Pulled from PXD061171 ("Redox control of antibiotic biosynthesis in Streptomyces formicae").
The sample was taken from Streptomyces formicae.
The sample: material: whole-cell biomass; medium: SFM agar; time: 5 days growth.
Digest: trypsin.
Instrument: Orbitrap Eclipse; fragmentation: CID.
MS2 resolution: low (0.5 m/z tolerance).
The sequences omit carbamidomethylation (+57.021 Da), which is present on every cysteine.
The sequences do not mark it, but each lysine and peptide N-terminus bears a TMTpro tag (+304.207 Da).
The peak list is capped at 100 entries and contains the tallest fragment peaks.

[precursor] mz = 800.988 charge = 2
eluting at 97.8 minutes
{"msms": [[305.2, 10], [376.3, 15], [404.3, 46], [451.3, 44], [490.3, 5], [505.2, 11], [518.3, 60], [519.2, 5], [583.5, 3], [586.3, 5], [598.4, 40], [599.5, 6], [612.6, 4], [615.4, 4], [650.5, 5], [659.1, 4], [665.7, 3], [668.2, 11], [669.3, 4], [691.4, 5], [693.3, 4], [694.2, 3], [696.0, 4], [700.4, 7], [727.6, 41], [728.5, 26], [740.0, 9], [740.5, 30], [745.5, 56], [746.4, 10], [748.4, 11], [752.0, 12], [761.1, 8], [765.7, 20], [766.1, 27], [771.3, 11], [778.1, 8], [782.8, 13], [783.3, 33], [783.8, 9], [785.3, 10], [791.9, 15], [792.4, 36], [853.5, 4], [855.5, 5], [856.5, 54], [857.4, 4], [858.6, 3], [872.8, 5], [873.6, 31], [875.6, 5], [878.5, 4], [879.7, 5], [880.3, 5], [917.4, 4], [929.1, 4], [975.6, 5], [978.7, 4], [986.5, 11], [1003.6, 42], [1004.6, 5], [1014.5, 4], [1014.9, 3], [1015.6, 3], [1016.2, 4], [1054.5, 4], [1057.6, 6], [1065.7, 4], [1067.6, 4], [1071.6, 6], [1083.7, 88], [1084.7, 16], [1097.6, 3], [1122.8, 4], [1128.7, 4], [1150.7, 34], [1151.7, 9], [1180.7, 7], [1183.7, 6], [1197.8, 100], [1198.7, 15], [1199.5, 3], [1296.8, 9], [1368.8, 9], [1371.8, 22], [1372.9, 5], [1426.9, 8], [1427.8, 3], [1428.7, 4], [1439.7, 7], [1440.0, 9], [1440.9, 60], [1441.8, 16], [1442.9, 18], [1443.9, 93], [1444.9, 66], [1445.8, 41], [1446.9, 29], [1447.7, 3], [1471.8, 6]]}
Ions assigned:
- y1, 451.3
- y2, 598.4
- y3, 745.5
- y4, 873.6
- y6, 1083.7
- y7, 1197.8
- b1, 404.3
- b2, 518.3
- b3, 615.4
- b5, 856.5
- b6, 1003.6
- b7, 1150.7
- y3-H2O, 727.6
- y4-H2O, 855.5
- y6-H2O, 1065.7
- y7-NH3, 1180.7
- a1, 376.3
- a2, 490.3
- a6, 975.6
- y5 or b6-NH3, 986.5
- p-H2O²⁺, 792.4
- b2+i, 519.2
- y3+i, 746.4
- b5+i, 857.4
- b6+i, 1004.6
- y6+i, 1084.7
- b7+i, 1151.7
- y7+i, 1198.7
Plausible peptides: {"VNPLQFFK": "confident, 99%"}
Modified residues: only the fixed ones; Theoretical neutral mass: 1599.9634 Da; Intensity explained: 49%; Backbone bonds with an ion: 7 of 7; Organism: Streptomyces formicae; Measured neutral mass: 1599.961 Da; Order taken from the database: none